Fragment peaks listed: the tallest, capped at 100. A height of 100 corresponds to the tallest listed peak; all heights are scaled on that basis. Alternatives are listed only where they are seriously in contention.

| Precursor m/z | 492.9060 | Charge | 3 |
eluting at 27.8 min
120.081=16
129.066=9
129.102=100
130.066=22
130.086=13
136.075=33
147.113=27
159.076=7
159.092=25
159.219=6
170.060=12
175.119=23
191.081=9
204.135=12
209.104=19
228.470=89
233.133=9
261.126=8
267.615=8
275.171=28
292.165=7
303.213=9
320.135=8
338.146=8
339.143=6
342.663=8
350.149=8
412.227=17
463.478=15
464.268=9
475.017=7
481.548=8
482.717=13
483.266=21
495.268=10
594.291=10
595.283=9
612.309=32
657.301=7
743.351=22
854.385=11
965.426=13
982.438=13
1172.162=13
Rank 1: KYWQQMEAHAGK, probability 0.99
Monoisotopic mass: 1475.6980 Da
Bonds covered: 8 of 11
Order not fixed by the main ion series: K1-Y2, W3-Q5
Matched peaks:
mz,ion
147.113,y1 +K
204.135,y2 +G
275.171,y3 +A
412.227,y4 +H
483.266,y5 +A
612.309,y6 +E
743.351,y7 +M
292.165,b2 +KY
129.102,y1-H2O
130.086,y1-NH3
594.291,y6-H2O
595.283,y6-NH3
854.385,y8-NH3
982.438,y9-NH3
320.135,EAH-H2O internal
338.146,EAH internal
136.075,immonium Y
159.092,immonium W

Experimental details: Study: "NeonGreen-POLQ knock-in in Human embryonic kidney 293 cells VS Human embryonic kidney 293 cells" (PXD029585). In terms of species, the sample is from Homo sapiens. The sample: strain: HEK-293T; material: nuclear extract; extract: mNeonGreen-Trap immunoprecipitation. enzyme=trypsin. Mass spectrometer: Orbitrap Exploris 480. Fragmentation method: HCD.